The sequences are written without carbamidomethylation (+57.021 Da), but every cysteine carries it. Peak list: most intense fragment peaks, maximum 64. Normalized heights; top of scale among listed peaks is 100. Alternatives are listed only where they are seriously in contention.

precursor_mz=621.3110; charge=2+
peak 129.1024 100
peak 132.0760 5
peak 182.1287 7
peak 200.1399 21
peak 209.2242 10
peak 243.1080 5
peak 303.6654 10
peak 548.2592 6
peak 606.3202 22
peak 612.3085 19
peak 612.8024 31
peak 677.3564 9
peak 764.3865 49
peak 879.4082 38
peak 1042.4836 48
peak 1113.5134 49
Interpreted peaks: y6+ = 606.3202, y6++ = 303.6654, y7+ +A = 677.3564, y8+ +S = 764.3865, y9+ +D = 879.4082, y10+ +Y = 1042.4836, y11+ +A = 1113.5134, b2+ +KA = 200.1399, y11-H2O++ = 548.2592, b2-H2O+ = 182.1287, parent-H2O++ = 612.3085, parent-NH3++ = 612.8024
Candidate: KAYDSATGTATR
Reliability: confident, 99%
Modifications: none
Chemical formula: C51H84N16O20
Theoretical neutral mass: 1240.6048 Da
Error: +2.1 ppm
Matched intensity: 72%
Bonds covered: 6 of 11
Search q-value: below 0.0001
Neutral mass: 1240.607 Da
Order not fixed by the main ion series: T7-R12

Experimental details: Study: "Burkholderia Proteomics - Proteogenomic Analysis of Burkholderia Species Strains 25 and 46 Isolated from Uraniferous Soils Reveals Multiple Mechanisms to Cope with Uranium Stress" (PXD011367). Species sampled: Burkholderia sp. H5.7(2011). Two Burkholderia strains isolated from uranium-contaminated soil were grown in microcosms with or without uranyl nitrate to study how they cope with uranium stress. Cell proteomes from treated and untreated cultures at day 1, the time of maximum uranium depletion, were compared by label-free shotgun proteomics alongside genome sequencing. Sample conditions: strain: SRS-46; genome: SAMN08567954; material: cells; treatment: uranyl nitrate; dose: 1000 µM uranium; time: 1 day; medium: 4 M medium with 0.04% yeast extract. The protein sample was treated with trypsin for digestion. Spectra were acquired on Q Exactive.